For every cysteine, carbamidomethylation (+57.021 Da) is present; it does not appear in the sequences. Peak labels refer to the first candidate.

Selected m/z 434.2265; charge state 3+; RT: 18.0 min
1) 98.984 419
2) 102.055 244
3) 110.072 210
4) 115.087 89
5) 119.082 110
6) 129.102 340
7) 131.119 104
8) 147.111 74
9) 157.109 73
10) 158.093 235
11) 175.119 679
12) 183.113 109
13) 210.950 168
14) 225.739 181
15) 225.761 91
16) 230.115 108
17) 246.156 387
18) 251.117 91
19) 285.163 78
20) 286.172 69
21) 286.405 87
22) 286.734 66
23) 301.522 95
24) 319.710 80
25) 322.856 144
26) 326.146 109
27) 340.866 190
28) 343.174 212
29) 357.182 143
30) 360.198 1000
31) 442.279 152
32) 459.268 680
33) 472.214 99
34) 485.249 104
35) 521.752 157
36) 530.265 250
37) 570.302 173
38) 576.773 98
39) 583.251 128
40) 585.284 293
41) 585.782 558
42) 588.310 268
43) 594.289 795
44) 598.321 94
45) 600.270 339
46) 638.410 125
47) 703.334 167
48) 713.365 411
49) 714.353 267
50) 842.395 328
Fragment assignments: 175.119 (y1), 246.156 (y2), 360.198 (y3), 459.268 (y4), 588.310 (y5), 703.334 (y6), 530.265 (y9^2), 594.289 (y10^2), 713.365 (b6), 357.182 (b6^2), 842.395 (b7), 157.109 (y1-H2O), 158.093 (y1-NH3), 343.174 (y3-NH3), 570.302 (y5-H2O), 521.752 (y9-NH3^2), 585.284 (y10-H2O^2), 585.782 (y10-NH3^2), 472.214 (READ internal), 485.249 (QREA internal), 102.055 (immonium E)
What it could be: {"IQREADEVNAR": "firm"}
Modifications: none
Molecular formula: C52H89N19O20
Calculated monoisotopic mass: 1299.6531 Da
Precursor error: +3.5 ppm
Cleavages seen: 8 of 10
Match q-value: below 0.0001
Precursor neutral mass: 1299.658 Da
Order not fixed by the main ion series: R3-A5

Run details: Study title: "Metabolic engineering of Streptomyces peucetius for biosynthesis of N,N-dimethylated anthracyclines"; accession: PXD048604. This sample is of Streptomyces peucetius subsp. caesius origin. Protein cleavage by trypsin. Mass spectrometer Q Exactive HF, fragmentation HCD.